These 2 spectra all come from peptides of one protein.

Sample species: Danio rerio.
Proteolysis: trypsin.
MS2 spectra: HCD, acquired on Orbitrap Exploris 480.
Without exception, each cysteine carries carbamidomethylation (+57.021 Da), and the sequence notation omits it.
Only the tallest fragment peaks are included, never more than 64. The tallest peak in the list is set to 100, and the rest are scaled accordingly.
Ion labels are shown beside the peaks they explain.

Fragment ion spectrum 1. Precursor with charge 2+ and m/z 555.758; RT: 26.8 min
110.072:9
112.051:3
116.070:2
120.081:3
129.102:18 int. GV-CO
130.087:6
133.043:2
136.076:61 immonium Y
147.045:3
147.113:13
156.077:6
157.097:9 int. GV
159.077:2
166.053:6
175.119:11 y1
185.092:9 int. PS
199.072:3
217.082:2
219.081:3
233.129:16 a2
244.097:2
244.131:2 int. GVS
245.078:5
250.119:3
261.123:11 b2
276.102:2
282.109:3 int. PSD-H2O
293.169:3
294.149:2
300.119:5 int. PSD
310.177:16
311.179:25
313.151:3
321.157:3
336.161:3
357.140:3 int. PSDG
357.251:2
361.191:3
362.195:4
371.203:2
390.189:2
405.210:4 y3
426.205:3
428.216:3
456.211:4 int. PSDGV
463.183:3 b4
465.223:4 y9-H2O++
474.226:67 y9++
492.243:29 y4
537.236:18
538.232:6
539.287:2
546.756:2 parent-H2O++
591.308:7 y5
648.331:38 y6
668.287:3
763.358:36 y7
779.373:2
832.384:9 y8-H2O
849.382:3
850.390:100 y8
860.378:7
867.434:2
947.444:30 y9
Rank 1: YPSDGVSTER [firm, 99%]

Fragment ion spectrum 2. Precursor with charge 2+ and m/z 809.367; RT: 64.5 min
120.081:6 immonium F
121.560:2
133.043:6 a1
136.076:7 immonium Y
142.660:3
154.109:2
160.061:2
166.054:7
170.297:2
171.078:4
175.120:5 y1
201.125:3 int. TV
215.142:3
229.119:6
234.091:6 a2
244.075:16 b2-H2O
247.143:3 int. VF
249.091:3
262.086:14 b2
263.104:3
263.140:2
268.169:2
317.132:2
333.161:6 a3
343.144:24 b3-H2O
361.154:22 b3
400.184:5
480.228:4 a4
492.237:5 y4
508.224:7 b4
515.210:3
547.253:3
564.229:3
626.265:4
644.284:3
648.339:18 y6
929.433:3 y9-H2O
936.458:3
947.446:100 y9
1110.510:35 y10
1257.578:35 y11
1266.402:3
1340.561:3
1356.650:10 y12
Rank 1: CTVFYPSDGVSTER [firm, 99%]

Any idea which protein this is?
transketolase (tktb, Q6PHI8).

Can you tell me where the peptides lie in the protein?
CTVFYPSDGVSTER (446-459), YPSDGVSTER (450-459).

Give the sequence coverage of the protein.
The peptides cover 14 of the 625 residues, i.e. 2%.